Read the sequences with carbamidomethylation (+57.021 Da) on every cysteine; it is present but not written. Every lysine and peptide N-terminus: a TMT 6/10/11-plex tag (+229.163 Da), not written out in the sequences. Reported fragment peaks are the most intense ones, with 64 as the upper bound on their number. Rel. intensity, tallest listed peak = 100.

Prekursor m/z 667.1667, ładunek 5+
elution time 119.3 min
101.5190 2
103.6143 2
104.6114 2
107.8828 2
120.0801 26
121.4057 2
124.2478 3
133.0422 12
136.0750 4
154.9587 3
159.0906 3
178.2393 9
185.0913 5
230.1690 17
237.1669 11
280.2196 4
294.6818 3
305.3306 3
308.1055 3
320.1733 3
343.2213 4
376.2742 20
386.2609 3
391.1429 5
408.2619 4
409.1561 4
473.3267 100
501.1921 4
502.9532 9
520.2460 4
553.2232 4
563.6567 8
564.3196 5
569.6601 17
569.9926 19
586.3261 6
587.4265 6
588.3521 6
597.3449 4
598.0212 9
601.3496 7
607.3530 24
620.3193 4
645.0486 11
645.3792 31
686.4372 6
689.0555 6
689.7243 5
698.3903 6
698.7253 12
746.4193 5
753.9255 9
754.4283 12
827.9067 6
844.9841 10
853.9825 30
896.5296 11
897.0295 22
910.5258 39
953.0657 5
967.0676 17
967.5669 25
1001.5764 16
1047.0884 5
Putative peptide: KPMPPRPEDLSIICFTSGTTGDPK
Confidence: confident, 99%
Modified residues: only the fixed ones
Theoretical neutral mass: 3330.7925 Da
Matched intensity: 72%
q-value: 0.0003
Protein match: Long-chain-fatty-acid--CoA ligase (ACSL5, A0ABI7W132)
Residues: 299-322
Taxon: Felis catus
Observed mass: 3330.797 Da
Residues whose order the peaks leave open: P2-M3, P4-D9, L10-S11, F15-T19
Ion assignments: y2 = 473.3267 | b12²⁺ = 910.5258 | y4 = 645.3792 | b11²⁺ = 853.9825 | immonium F = 120.0801 | b13²⁺ isotope = 967.5669 | b12³⁺ = 607.3530 | y1 = 376.2742 | b11³⁺ isotope = 569.9926 | b13²⁺ = 967.0676 | cleaved tag = 230.1690 | b11³⁺ = 569.6601 | b14³⁺ isotope = 698.7253 | b9²⁺ isotope = 754.4283 | immonium C(cam) = 133.0422 | y2²⁺ = 237.1669 | b13³⁺ = 645.0486 | b11-H2O²⁺ = 844.9841 | b9²⁺ = 753.9255 | b9³⁺ = 502.9532 | b14³⁺ = 698.3903 | b1 = 587.4265 | y3 = 588.3521 | y5 = 746.4193 | b14²⁺ = 1047.0884 | y10²⁺ = 620.3193 | b3²⁺ = 408.2619 | CF internal = 308.1055 | y3²⁺ = 294.6818

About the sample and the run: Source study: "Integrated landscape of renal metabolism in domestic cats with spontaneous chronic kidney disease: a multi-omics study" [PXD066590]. Sample source (organism): Felis catus. Proteins were proteolysed with trypsin. Analysis was carried out on Orbitrap Fusion Lumos.